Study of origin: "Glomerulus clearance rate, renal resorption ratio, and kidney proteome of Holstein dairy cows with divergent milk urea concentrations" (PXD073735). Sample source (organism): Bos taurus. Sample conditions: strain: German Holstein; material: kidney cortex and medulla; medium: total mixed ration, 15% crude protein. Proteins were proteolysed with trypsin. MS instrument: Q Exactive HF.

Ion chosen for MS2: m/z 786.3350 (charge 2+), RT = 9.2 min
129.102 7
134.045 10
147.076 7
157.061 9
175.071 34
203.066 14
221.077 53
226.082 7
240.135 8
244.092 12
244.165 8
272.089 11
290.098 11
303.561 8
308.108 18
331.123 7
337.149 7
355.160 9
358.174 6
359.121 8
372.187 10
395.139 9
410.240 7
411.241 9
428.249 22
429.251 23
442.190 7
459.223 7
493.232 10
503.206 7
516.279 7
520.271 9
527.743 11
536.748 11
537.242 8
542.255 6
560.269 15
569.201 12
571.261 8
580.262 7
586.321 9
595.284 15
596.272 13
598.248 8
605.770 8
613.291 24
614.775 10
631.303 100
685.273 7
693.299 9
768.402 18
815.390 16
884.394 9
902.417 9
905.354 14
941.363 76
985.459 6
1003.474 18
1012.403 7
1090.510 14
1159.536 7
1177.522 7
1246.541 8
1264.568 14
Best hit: KQDSTAPSSTSSSSSD
Confidence: 99%
Close rivals: n/a
Molecular formula: C59H98N18O32 | Calculated monoisotopic mass: 1570.6595 Da | Error: -2.5 ppm | Intensity explained: 69% | Bonds covered: 12 of 15 | Protein's organism: Bos taurus | Stretches of unproven order: K1-D3, P7-S8
Annotation:
134.045,y1
221.077,y2
308.108,y3
395.139,y4
569.201,y6
941.363,y10
1012.403,y11
372.187,b3
459.223,b4
560.269,b5
631.303,b6
815.390,b8
902.417,b9
1003.474,b10
1090.510,b11
1177.522,b12
1264.568,b13
203.066,y2-H2O
290.098,y3-H2O
240.135,b2-NH3
355.160,b3-NH3
442.190,b4-NH3
542.255,b5-H2O
613.291,b6-H2O
884.394,b9-H2O
985.459,b10-H2O
493.232,b10-H2O^2
536.748,b11-H2O^2
537.242,b11-NH3^2
1159.536,b12-H2O
580.262,b12-H2O^2
1246.541,b13-H2O
147.076,internal-SS-CO
157.061,internal-SS-H2O
175.071,internal-SS
244.092,internal-QD
331.123,internal-QDS